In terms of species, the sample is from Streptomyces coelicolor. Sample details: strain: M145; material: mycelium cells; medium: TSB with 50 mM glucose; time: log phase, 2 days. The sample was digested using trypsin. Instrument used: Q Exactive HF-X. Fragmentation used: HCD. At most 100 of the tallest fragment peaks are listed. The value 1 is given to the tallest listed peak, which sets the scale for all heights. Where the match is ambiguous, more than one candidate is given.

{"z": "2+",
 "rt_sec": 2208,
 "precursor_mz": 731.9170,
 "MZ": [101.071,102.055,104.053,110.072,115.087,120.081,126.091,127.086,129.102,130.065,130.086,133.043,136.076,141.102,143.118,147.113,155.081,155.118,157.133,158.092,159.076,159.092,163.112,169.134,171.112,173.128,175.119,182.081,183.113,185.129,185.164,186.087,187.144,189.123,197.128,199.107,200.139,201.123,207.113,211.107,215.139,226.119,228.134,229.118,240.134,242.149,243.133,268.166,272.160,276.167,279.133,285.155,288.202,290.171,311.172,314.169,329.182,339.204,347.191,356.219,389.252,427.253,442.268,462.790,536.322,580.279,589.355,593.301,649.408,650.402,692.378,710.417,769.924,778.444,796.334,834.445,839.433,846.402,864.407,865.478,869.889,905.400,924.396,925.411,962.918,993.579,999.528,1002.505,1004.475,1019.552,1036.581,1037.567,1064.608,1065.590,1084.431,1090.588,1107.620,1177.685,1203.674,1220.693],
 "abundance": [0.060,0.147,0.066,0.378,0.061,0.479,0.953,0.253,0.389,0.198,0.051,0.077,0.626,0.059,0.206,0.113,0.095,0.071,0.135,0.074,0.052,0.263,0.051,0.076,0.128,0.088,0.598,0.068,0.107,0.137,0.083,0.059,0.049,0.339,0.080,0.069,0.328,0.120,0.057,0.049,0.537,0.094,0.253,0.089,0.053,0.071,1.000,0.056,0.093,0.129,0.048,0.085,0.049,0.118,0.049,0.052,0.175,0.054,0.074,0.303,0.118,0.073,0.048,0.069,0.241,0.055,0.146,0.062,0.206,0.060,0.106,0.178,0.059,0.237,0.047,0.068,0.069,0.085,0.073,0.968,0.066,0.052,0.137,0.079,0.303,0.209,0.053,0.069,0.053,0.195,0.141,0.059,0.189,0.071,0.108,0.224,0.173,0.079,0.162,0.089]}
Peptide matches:
* LELAK(carb)SEIFLTR (90%)
Chemical formula: C66H111N17O20 | Precursor error: +0.2 ppm | Matched intensity: 38% | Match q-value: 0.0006 | From protein: DUF262 domain-containing protein (SCO5329, Q9XAG9) | Taxon: Streptomyces coelicolor | Neutral mass: 1461.819 Da
Fragment ions:
102.055 → imm. E
120.081 → imm. F
158.092 → y1-NH3
175.119 → y1
215.139 → a2
243.133 → b2
276.167 → y2
314.169 → internal-ELA
356.219 → b3
389.252 → y3
427.253 → b4
536.322 → y4
649.408 → y5
778.444 → y6
865.478 → y7
1019.552 → y8-NH3
1036.581 → y8
1090.588 → y9-NH3
1107.620 → y9
1203.674 → y10-NH3
1220.693 → y10